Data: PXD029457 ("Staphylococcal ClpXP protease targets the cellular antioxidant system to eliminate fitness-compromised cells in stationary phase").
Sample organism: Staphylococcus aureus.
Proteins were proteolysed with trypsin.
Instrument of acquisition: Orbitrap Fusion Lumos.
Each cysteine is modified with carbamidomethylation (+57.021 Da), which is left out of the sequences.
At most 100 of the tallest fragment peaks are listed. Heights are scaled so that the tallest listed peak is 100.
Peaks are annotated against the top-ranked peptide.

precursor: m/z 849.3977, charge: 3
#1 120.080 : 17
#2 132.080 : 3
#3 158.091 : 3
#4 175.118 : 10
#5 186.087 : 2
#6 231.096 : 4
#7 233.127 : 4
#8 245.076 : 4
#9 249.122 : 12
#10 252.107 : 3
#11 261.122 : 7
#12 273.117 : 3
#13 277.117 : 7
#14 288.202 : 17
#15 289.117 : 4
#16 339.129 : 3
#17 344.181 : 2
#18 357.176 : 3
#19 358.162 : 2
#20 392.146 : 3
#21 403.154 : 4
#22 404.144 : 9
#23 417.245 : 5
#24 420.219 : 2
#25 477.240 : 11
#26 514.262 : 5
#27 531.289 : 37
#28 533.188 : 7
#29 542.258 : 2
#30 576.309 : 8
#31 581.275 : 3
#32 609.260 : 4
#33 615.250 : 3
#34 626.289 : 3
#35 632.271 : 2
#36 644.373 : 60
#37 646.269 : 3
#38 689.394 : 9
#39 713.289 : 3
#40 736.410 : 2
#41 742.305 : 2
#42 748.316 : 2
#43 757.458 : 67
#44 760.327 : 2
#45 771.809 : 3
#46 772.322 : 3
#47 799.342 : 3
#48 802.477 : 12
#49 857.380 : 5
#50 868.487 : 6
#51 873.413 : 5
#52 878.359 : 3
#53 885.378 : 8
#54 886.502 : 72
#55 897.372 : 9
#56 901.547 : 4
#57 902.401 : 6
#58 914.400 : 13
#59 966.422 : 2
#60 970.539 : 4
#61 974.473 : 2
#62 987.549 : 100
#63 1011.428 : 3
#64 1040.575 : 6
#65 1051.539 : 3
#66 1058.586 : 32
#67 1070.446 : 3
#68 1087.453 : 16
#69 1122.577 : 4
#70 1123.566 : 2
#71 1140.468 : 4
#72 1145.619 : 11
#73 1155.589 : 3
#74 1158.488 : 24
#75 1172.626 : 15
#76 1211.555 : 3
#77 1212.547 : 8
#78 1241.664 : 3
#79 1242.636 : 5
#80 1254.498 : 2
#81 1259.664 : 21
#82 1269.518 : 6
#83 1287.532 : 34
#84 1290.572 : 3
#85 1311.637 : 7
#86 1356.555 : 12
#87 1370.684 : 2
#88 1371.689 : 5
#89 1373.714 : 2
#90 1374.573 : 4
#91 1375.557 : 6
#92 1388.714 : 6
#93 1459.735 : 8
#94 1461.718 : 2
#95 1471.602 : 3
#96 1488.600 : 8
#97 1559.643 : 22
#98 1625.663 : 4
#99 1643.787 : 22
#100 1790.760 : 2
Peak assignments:
* 120.08 = immonium F
* 158.09 = y1-NH3
* 175.12 = y1
* 186.09 = internal NA
* 231.10 = internal TE
* 245.08 = internal ED
* 249.12 = a2
* 273.12 = internal SNA
* 277.12 = b2
* 288.20 = y2
* 344.18 = internal TEL
* 357.18 = internal ELN
* 358.16 = internal DEL
* 392.15 = b3
* 417.25 = y3
* 514.26 = y4-NH3
* 531.29 = y4
* 644.37 = y5
* 748.32 = b6
* 757.46 = y6
* 771.81 = b13-NH3 2+
* 857.38 = a7
* 868.49 = y7-H2O
* 885.38 = b7
* 886.50 = y7
* 987.55 = y8
* 1040.58 = y9-H2O
* 1058.59 = y9
* 1087.45 = b8
* 1140.47 = b9-H2O
* 1155.59 = y10-NH3
* 1158.49 = b9
* 1172.63 = y10
* 1241.66 = y11-H2O
* 1242.64 = y11-NH3
* 1259.66 = y11
* 1269.52 = b10-H2O
* 1287.53 = b10
* 1356.56 = b11-H2O
* 1370.68 = y12-H2O
* 1371.69 = y12-NH3
* 1374.57 = b11
* 1388.71 = y12
* 1459.74 = y13
* 1488.60 = b12
* 1559.64 = b13
* 1643.79 = y14-H2O
Top hit: FEDELNHW[+15.9949]AESNATELLNEIR 90%
Mods: oxidation on W8
Chemical formula: C110H164N30O40
Theoretical neutral mass: 2545.1721 Da
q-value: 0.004
Taxon: Staphylococcus aureus
Order taken from the database: F1-E2, E4-N6